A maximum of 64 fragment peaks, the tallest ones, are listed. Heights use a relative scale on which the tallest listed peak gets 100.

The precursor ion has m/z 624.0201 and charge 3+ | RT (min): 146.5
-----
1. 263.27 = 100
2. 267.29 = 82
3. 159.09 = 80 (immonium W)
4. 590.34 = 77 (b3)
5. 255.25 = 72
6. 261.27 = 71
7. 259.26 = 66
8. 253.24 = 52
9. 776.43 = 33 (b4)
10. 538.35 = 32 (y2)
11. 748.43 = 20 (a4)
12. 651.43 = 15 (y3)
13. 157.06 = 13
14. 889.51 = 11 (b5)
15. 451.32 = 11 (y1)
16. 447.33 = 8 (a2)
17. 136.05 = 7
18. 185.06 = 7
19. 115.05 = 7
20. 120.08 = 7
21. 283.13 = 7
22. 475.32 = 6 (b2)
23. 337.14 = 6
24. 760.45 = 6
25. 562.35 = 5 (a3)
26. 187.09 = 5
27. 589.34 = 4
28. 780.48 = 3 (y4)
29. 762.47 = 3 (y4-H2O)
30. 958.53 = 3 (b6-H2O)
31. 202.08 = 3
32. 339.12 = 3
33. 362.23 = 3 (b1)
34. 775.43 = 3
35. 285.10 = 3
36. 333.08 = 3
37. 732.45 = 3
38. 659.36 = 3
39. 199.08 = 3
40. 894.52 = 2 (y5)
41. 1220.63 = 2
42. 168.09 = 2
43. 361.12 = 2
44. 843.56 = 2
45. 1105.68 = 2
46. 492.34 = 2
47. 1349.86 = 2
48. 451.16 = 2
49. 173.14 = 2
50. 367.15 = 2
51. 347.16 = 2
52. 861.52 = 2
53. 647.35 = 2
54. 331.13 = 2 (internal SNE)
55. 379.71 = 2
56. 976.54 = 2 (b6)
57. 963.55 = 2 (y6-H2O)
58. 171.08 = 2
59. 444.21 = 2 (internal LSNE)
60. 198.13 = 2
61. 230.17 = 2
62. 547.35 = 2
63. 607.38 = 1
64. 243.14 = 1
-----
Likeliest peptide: [TMTpro]-GLDWLSNELSK[TMTpro] (0.99)
Elemental formula: C72[13C]14H138N16[15N]4O25
Precursor mass error: -5.8 ppm
Bond coverage: 10 of 10
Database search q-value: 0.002
Protein: ADP-ribosylation factor (Arf4, G3GUS2)
Location: 169-179
Termini: one end was not made by the enzyme
Stretches of unproven order: none

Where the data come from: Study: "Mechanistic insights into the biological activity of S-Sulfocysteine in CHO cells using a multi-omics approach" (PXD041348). Organism of origin: Cricetulus griseus. Conditions of this sample: run type: fraction series; strain: CHO-K1 GS; material: cells; extract: tryptic peptides, high pH reversed-phase fraction; fraction: fraction 3. Enzymatic digestion was performed using trypsin. Acquired on timsTOF Pro.